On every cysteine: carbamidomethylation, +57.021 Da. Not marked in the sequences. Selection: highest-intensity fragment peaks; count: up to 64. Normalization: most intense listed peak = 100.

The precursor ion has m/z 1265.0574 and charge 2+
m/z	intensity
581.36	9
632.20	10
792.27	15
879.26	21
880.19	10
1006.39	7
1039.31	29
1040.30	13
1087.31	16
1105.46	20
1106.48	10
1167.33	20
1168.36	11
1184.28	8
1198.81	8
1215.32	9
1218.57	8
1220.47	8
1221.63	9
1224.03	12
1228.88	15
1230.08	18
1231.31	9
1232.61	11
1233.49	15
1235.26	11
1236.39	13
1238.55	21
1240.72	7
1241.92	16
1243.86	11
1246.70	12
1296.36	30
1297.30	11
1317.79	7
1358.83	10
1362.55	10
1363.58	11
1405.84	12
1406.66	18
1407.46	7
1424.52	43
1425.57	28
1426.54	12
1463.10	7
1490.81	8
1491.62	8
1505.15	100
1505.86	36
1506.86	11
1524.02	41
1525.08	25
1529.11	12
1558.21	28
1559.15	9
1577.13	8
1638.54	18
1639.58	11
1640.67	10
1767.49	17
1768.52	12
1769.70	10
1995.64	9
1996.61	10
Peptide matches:
1. AVYSIDIEDVQEQCSCCLPSR (confident)
Bonds covered: 11 of 20; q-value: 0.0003; Measured neutral mass: 2528.100 Da; Order not shown by the fragments: A1-I5, D6-I7, C17-R21
What each peak is: [(1424.52, "y11"), (1296.36, "y10"), (1039.31, "y8"), (1425.57, "y11 isotope"), (879.26, "y7"), (1167.33, "y9"), (1105.46, "b10"), (1638.54, "y13"), (1767.49, "y14"), (792.27, "y6"), (1233.49, "b11"), (1040.30, "y8 isotope"), (1768.52, "y14 isotope"), (1639.58, "y13 isotope"), (1168.36, "y9 isotope"), (1297.30, "y10 isotope"), (1996.61, "y16 isotope"), (880.19, "y7 isotope"), (1106.48, "b10 isotope"), (1362.55, "b12"), (632.20, "y5"), (1995.64, "y16"), (1006.39, "b9")]

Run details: Proteolysis: trypsin. Ion dissociation was performed by CID. Fragments were measured at unit resolution, so match them within 0.5 m/z.